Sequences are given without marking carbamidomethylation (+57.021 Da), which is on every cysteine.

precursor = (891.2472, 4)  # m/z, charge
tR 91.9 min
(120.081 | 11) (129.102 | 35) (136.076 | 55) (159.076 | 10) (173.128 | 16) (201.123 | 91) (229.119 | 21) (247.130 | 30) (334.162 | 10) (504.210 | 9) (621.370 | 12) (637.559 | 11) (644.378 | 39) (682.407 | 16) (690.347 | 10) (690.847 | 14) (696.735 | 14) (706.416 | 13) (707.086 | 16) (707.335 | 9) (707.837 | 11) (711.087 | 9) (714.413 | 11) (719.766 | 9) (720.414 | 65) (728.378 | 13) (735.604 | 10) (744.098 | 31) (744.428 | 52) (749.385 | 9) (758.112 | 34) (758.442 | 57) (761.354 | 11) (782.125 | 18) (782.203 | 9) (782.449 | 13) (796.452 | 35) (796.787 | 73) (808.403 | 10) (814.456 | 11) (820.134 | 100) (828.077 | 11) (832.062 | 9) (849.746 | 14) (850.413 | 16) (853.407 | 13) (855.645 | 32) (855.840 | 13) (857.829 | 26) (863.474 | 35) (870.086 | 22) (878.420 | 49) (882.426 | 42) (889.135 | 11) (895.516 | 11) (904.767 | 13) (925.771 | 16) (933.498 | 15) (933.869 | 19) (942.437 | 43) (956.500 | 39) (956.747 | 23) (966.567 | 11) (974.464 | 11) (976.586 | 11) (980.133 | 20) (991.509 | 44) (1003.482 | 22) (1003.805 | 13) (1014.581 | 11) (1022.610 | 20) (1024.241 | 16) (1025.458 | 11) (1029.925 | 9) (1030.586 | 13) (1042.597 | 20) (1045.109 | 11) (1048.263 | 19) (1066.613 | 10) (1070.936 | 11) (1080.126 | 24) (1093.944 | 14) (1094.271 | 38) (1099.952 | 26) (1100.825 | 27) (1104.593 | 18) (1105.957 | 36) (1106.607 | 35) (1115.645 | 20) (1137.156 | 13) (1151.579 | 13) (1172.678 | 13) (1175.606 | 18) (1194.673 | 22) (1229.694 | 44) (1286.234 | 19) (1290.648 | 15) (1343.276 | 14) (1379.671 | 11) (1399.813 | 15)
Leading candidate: DIPSHKAKSVRKKLEIEQALDAILNKNTSSID
How sure: highly likely, 90%
PTMs: none; Mass error: +2.0 ppm; Observed mass: 3560.960 Da
Fragment assignments: a2 201.123 | b2 229.119 | y2 247.130 | y3 334.162 | b18^3+ 696.735 | b19^3+ 720.414 | b7 749.385 | b20^3+ 758.112 | b20^3+ 13C 758.442 | b21^3+ 796.452 | b21^3+ 13C 796.787 | b22^3+ 820.134 | b23^3+ 857.829 | y8 878.420 | b24^3+ 895.516 | y9-17 974.464 | y9 991.509 | b19^2+ 1080.126 | y10 1104.593 | b30^3+ 1105.957 | b22^2+ 1229.694 | b23^2+ 1286.234 | y12 1290.648 | b25^2+ 1399.813

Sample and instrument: The digestion used Asp-N. These are HCD spectra acquired on Orbitrap Exploris 480.